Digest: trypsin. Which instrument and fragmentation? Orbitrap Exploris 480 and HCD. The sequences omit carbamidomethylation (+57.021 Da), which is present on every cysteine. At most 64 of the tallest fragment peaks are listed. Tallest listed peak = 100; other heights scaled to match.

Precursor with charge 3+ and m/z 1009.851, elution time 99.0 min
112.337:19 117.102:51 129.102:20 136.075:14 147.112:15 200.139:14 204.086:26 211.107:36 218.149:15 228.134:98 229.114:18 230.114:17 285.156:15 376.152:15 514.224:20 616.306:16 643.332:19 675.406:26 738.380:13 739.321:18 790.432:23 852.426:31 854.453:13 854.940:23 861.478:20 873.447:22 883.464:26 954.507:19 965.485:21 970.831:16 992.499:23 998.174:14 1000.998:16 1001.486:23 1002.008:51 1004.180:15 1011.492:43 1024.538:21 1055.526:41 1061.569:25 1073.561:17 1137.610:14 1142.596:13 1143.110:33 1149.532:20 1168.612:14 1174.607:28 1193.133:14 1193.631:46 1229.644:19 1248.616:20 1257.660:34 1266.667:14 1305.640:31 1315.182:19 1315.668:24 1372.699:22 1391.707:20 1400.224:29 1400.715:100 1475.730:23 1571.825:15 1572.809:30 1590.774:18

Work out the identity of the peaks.
147.112,y1 +K
218.149,y2 +A
675.406,y7
790.432,y8 +N(deam)
861.478,y9 +A
1024.538,y10 +Y
1137.610,y11 +L
1266.667,y12 +E
854.453,y17^2
954.507,y19^2 +TV
1061.569,y21^2 +TL
1143.110,y22^2 +Y
1193.631,y23^2 +T
1257.660,y25^2 +GA
1315.182,y26^2 +D
1400.715,y28^2 +GN
228.134,b2 +VQ
285.156,b3 +G
514.224,b5 +ND
1391.707,b14
129.102,y1-18
211.107,b2-17
200.139,a2
1004.180,precursor-17^3
230.114,GAT internal
136.075,Imm-Y

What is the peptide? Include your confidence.
  VQGNDGATYTLTVAANGKELYAN(deam)GTSLVAK (firm, 99%)

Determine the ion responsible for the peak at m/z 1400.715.
The m/z 1400.715 peak is y28^2, meaning the last 28 residues (GNDGATYTLTVAANGKELYANGTSLVAK), charge 2+.

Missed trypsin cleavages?
Cleavage did not occur after K18; the total is 1.